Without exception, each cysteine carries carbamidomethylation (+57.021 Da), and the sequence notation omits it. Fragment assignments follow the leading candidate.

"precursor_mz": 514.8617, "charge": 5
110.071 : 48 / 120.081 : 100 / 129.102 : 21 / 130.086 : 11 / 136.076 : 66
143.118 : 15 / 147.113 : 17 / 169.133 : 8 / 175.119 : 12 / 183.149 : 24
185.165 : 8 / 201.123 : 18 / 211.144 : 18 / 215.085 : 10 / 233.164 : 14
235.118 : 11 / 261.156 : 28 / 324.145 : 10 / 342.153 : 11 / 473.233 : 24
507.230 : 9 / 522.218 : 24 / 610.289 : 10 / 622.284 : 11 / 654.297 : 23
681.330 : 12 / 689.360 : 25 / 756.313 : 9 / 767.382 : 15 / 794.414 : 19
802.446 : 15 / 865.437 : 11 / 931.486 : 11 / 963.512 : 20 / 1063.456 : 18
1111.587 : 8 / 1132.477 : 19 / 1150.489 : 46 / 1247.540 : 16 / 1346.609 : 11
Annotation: y1 +K (147.11) | y2 +N (261.16) | y4 +PD (473.23) | y5 +H (610.29) | y6 +A (681.33) | y7 +L (794.41) | y10 +FGI (1111.59) | b3 +GFH (342.15) | b10 (1063.46) | b11 +S (1150.49) | b12 +P (1247.54) | b13 +V (1346.61) | y1-18 (129.10) | y1-17 (130.09) | b3-18 (324.15) | b11-18 (1132.48) | int TV (201.12) | int HP (235.12) | imm. H (110.07) | imm. F (120.08)
Putative peptide: GFHGPTVDHDSPVLFGILAHPDNK - 99%
Modified residues: none; Formula: C117H172N32O34; Intensity explained: 57%

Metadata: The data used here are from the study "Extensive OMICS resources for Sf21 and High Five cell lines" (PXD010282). The study covers Spodoptera frugiperda and Trichoplusia ni. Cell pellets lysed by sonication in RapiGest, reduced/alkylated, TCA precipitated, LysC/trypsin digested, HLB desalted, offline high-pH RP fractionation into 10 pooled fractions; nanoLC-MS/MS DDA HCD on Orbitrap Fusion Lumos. Experimental condition: strain: Sf21; material: cells; extract: tryptic peptides, high pH reversed-phase prefractionated; method: MaxQuant Andromeda peak list, HCD FTMS. Cleaved with trypsin. Multiply charged fragments may be listed at their singly charged m/z, since the data were charge-deconvoluted.